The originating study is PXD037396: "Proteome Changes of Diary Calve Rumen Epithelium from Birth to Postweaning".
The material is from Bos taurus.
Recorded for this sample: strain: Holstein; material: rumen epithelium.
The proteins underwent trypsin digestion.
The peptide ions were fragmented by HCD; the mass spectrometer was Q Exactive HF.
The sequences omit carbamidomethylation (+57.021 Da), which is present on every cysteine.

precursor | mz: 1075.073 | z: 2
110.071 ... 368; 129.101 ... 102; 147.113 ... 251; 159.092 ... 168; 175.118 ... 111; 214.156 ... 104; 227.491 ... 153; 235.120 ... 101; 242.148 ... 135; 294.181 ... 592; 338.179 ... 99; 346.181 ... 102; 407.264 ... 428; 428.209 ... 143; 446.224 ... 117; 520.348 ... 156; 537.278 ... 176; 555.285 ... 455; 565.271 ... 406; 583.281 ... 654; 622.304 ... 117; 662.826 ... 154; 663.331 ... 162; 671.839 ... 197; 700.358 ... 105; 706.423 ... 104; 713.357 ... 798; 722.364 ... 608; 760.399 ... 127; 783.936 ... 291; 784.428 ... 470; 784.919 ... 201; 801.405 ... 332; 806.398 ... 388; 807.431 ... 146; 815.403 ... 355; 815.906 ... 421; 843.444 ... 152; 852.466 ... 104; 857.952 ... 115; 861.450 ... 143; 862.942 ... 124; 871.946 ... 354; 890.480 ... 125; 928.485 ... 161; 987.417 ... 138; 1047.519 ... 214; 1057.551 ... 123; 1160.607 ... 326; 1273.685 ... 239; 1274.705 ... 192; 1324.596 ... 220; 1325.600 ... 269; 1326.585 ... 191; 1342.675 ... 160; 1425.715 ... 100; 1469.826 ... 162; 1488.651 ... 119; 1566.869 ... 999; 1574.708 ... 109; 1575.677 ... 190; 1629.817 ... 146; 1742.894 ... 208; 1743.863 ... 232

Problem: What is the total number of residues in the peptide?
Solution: A total of 19 residues.

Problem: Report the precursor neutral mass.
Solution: The value is 2148.131 Da, the product of (m/z − 1.00728) and 2.

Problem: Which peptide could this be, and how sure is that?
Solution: SGSLTHPPLHESVTWIIFK [almost certain, 99%]

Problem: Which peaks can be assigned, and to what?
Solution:
* 110.07 = imm H
* 129.10 = y1-18
* 147.11 = y1
* 159.09 = imm W
* 235.12 = int. HP
* 294.18 = y2
* 407.26 = y3
* 428.21 = b5-18
* 446.22 = b5
* 520.35 = y4
* 555.29 = a6
* 565.27 = b6-18
* 583.28 = b6
* 622.30 = b12^2
* 671.84 = b13^2
* 706.42 = y5
* 713.36 = b14-18^2
* 722.36 = b14^2
* 783.94 = y13^2
* 806.40 = b15-18^2
* 815.40 = b15^2
* 815.91 = b15^2 M+1
* 852.47 = y14^2
* 862.94 = b16-18^2
* 871.95 = b16^2
* 890.48 = b9
* 928.49 = b17^2
* 1342.68 = b13
* 1425.72 = b14-18
* 1469.83 = y12
* 1566.87 = y13
* 1629.82 = b15
* 1742.89 = b16

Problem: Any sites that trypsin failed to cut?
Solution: None were missed.